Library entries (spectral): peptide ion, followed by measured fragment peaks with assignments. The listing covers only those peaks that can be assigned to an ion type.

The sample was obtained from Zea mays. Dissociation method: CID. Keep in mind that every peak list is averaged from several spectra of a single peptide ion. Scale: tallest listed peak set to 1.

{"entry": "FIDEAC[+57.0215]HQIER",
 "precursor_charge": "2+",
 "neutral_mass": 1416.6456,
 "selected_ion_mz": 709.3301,
 "mz": [229.114, 233.160, 304.161, 376.181, 487.212, 505.215, 512.714, 521.741, 539.227, 545.290, 546.300, 576.261, 579.246, 627.266, 635.787, 682.350, 700.319, 700.814, 842.383, 913.416, 914.430, 915.421, 1001.403, 1042.465, 1114.495, 1157.482, 1270.580],
 "intensity": [0.111, 0.277, 0.127, 0.242, 0.057, 0.169, 0.093, 0.242, 0.092, 0.487, 0.238, 0.147, 1.000, 0.117, 0.424, 0.855, 0.164, 0.298, 0.444, 0.785, 0.151, 0.147, 0.135, 0.356, 0.103, 0.832, 0.066],
 "ann": ["ID internal", "a2", "y2", "b3", "b4-H2O", "b4", "y8-H2O++", "y8++", "C[+57.0215]HQI internal", "y4", "y4 13C", "b5", "y9++", "y10-NH3++", "y10++", "y5", "parent-H2O++", "parent-NH3++", "y6", "y7", "y7 13C", "y7 13C2", "b8", "y8", "b9", "y9", "y10"]}
Chance of being right: 99%